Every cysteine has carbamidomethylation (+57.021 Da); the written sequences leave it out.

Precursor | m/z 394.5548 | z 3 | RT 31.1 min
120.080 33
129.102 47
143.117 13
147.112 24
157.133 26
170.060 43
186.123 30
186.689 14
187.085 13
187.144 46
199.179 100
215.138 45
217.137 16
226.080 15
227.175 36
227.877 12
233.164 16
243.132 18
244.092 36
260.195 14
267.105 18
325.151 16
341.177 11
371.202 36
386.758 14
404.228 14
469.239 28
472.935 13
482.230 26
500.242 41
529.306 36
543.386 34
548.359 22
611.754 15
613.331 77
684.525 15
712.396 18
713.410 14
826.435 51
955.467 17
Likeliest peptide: LLENVLEHSK (99%)
PTMs: none
Molecular formula: C52H88N14O17
Precursor error: -2.2 ppm
Bond coverage: 7 of 9
From protein: Sun domain-containing protein 1 (sun-1, Q20924)
Residues: 187-196
Species: Caenorhabditis elegans
Ion assignments:
a2	199.179
y5	613.331
y7	826.435
y1-18	129.102
int(LE-28)	215.138
y4	500.242
y3	371.202
b2	227.175
int(EN)	244.092
y8-18(2+)	469.239
y4-18	482.230
y1	147.112
y6	712.396
int(LE)	243.132
int(EH)	267.105
y8	955.467
int(EN-18)	226.080

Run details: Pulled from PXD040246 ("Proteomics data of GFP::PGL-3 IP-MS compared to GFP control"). The material is from Caenorhabditis elegans. Sample conditions: material: embryos; treatment: heat stress (26 °C); extract: GFP-Trap immunoprecipitation. The protease here was trypsin. Spectra were recorded on Orbitrap Exploris 480 using HCD fragmentation.